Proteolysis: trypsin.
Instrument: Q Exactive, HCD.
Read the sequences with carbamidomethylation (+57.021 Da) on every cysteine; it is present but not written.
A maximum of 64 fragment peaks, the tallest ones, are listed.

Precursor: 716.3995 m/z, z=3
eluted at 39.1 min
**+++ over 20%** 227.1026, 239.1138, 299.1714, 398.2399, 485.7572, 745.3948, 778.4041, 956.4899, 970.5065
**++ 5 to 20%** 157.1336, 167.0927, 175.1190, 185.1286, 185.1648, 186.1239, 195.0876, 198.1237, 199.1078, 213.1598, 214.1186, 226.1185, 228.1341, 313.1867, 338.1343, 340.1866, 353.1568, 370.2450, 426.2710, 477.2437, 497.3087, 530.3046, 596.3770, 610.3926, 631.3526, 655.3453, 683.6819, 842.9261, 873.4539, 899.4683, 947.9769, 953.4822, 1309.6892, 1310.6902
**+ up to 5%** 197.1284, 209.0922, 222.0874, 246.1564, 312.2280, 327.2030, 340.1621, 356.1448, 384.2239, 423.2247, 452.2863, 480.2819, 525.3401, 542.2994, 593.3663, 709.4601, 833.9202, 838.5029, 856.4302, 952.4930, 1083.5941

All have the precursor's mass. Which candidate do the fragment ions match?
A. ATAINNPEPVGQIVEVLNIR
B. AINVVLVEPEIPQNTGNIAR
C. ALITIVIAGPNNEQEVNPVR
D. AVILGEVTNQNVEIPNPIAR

AINVVLVEPEIPQNTGNIAR, labeled B. In terms of matched b and y ions, the counts are 1 for A, 19 for B, 5 for C and 2 for D.

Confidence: 99%
Matched peaks: 157.13 = a2; 175.12 = y1; 185.13 = b2; 185.16 = internal VL-CO; 186.12 = internal NV-CO; 198.12 = internal PQ-CO; 199.11 = internal EP-CO; 209.09 = internal EP-H2O; 213.16 = internal VL; 214.12 = internal NV; 226.12 = internal PQ; 227.10 = internal EP; 228.13 = internal IN; 246.16 = y2; 299.17 = b3; 312.23 = internal VVL; 313.19 = internal NVV; 327.20 = internal INV; 338.13 = internal EPE-H2O; 340.16 = internal PQN; 340.19 = internal PEI; 356.14 = internal EPE; 370.25 = a4; 398.24 = b4; 426.27 = internal INVV; 477.24 = y9-NH3^2; 480.28 = b5-NH3; 485.76 = y9^2; 497.31 = b5; 530.30 = y5; 542.30 = y10^2; 593.37 = b6-NH3; 610.39 = b6; 631.35 = y6; 655.35 = y12^2; 709.46 = b7; 745.39 = y7; 838.50 = b8; 856.43 = y8-NH3; 873.45 = y8; 952.49 = y9-H2O; 953.48 = y9-NH3; 970.51 = y9; 1083.59 = y10; 1309.69 = y12; 1310.69 = y12 13C